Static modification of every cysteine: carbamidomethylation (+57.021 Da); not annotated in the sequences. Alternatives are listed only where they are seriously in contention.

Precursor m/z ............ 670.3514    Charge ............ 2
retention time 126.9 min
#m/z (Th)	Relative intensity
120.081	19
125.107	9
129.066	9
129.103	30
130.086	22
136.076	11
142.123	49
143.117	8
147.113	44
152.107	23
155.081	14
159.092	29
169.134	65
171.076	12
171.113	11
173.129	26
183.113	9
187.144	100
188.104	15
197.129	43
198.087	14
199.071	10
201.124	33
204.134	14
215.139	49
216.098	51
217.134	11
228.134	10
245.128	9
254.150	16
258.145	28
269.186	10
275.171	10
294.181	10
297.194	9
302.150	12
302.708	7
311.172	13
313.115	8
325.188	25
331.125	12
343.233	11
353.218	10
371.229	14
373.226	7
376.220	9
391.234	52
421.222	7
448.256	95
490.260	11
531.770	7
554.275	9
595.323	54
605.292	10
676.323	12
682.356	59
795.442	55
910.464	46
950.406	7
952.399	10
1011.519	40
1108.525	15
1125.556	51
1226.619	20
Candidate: QLSESIKEMFK - moderate, 70% / QSLESIKEMFK - very low, 30%
Neutral mass: 1338.688 Da
Ion assignments under the best match: 147.113 = y1, 294.181 = y2, 682.356 = y5, 795.442 = y6, 1011.519 = y8, 129.103 = y1-H2O, 130.086 = y1-NH3, 311.172 = b3-H2O, 120.081 = F immonium

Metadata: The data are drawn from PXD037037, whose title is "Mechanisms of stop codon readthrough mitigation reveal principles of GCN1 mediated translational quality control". Species listed for the study: Caenorhabditis elegans and Homo sapiens. Proteins were subjected to digestion with trypsin. Spectra were acquired by HCD fragmentation; the instrument was Q Exactive HF.